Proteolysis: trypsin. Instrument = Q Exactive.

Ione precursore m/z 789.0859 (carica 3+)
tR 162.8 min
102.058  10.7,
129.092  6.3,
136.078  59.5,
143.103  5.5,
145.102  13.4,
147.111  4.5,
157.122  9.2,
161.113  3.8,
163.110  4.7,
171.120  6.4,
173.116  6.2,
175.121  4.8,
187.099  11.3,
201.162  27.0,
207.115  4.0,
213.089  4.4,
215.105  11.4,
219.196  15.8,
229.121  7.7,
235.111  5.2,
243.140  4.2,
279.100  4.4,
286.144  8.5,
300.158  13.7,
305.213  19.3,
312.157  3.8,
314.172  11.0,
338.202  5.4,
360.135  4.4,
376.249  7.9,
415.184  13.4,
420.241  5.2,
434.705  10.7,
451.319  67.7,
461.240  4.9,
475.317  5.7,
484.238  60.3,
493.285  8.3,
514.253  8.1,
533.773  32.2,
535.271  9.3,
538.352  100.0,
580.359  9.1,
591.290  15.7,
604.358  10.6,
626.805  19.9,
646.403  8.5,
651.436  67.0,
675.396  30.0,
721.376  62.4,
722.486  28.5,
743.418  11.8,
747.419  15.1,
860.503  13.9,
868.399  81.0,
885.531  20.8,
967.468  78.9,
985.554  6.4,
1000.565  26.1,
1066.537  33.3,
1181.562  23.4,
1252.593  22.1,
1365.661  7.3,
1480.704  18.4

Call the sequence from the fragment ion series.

In neutral form, the 3+ precursor at m/z 789.0859 has a mass of 2364.236 Da.

We read the y series from the C-terminus, starting from water plus a proton (19.018):
y1 451.319: +432.301 = K(+304.21)
y2 538.352: +87.033 = S
y3 651.436: +113.084 = L/I
y5 885.531: +234.095 = a mass that would fit A + Y, or F + S, or H + P
y6 1000.565: +115.034 = D
The gap from the last y ion to the whole peptide (MH+) is 1364.68, which corresponds to a stretch that the mass alone does not identify

b ions in order from the N-terminus, measured from a proton (1.007):
b1 420.241: +419.234 = D with the terminal +304.21
b2 535.271: +115.030 = D
b ion 868.399: +333.128 = a mass that would fit F + W, or M(+15.99) + W
b ion 967.468: +99.069 = V
b ion 1066.537: +99.069 = V
b ion 1181.562: +115.025 = D
b ion 1252.593: +71.031 = A
b ion 1480.704: +228.111 = a mass that would fit D + L/I, or E + V, or M + P

Joining the ladders at b 1252.593 and y 1000.565: 113.09 = L/I

Combined: (+304.21)-DD(333.128 Da)VVDALD(234.095 Da)LSK(+304.21). These steps give only the mass of each gap. Any L could be I.

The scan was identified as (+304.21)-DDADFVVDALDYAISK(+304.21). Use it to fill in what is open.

333.128 Da is ADF, whose residues add up to 333.132.
234.095 Da is YA, whose residues add up to 234.100.
The peptide's calculated mass is 2364.231 Da.

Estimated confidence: firm
Ions assigned:
136.078  imm(Y)
229.121  int LD
279.100  int DY
300.158  int DAL
305.213  tag ion
314.172  int VVD
415.184  int DALD
420.241  b(1)
451.319  y(1)
461.240  int DFVV
535.271  b(2)
538.352  y(2)
651.436  y(3)
868.399  b(5)
885.531  y(5)
967.468  b(6)
1000.565  y(6)
1066.537  b(7)
1181.562  b(8)
1252.593  b(9)
1480.704  b(11)